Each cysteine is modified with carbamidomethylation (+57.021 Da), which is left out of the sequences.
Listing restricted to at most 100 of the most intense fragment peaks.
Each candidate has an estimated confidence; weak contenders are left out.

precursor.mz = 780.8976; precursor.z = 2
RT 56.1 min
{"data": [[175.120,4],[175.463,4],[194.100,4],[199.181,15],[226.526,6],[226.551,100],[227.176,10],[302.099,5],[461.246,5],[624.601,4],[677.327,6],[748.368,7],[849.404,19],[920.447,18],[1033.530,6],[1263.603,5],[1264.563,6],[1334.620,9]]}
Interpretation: LLADDLATATDSAQR
ID confidence: 99%
Mods: none | Calculated mass: 1559.7791 Da | Error: +1.0 ppm | Share of listed intensity explained: 47% | Protein match: DUF985 domain-containing protein (FOMPIDRAFT_1055848, S8DLE7) | Protein positions: 129-143 | Measured neutral mass: 1559.781 Da | Residues whose order the peaks leave open: T10-D11, S12-Q14
Peak identities:
y8: 849.404
y9: 920.447
a2: 199.181
b2: 227.176
y13: 1334.620
y7: 748.368
y6: 677.327
y10: 1033.530
y12: 1263.603
y4: 461.246
int ADD: 302.099
y1: 175.120

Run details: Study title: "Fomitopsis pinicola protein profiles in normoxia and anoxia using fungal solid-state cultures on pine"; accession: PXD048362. Taxon: Fomitopsis pinicola. The protease here was trypsin. The data come from Orbitrap Exploris 480.